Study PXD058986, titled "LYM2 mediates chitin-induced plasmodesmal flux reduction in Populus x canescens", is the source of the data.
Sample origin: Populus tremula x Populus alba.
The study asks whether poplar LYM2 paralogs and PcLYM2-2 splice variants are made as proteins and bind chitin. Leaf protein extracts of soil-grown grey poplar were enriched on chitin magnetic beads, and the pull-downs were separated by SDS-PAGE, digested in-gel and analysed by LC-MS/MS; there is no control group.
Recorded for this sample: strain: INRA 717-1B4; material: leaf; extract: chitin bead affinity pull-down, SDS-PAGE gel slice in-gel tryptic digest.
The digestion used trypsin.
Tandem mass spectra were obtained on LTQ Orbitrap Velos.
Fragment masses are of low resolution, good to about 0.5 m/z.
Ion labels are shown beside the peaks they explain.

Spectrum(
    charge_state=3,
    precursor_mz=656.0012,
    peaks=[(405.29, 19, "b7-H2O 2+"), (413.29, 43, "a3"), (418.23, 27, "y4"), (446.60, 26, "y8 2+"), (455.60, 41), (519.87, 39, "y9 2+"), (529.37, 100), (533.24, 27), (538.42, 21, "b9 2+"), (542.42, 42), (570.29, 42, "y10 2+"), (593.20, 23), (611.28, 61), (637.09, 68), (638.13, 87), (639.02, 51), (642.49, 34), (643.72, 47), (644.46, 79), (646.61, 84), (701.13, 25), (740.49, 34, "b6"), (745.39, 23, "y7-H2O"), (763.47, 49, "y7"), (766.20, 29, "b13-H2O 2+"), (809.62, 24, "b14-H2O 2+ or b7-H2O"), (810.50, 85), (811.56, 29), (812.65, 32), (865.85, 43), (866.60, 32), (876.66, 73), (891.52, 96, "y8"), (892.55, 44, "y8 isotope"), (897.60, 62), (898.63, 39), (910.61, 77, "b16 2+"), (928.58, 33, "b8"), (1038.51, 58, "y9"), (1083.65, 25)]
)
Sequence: [Carbamidomethyl]-RLNAVESTFQDTESIAK
Posterior probability: 0.80
Other candidates: none close
Neutral mass: 1964.982 Da